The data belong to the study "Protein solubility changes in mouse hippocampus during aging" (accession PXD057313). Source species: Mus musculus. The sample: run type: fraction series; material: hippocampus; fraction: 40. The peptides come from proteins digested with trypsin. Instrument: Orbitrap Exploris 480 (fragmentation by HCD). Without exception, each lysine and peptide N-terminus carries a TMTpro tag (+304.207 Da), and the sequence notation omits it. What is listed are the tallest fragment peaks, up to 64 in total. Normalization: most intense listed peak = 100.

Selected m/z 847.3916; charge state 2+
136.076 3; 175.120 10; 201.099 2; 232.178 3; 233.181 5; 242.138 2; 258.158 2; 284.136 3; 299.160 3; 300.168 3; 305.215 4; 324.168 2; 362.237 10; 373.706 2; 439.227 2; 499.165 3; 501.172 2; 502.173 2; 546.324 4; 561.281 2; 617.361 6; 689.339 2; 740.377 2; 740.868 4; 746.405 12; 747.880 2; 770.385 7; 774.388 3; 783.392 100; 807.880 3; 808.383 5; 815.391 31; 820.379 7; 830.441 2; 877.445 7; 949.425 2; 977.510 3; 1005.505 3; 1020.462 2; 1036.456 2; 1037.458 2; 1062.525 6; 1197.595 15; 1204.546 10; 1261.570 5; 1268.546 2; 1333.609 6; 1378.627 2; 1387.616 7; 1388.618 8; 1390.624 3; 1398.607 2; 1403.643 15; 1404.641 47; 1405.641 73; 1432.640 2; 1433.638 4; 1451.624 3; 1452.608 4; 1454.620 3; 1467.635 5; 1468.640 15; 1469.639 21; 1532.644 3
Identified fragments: 175.120 y1 +R; 362.237 b1 +G; 546.324 b3 +PS; 617.361 b4 +A; 746.405 b5 +E; 877.445 b6 +M; 1005.505 b7 +Q; 1062.525 b8 +G; 258.158 y2-CH4SO; 1268.546 y11-CH4SO; 977.510 a7; 815.391 precursor-CH4SO^2; 136.076 imm Y; 305.215 cleaved tag
First choice: GPSAEMQGYM(ox)M(ox)R [0.90]
Mods: oxidation on M10 and oxidation on M11
Theoretical neutral mass: 1692.7594 Da
Explained intensity: 19%
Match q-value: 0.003
Species: Mus musculus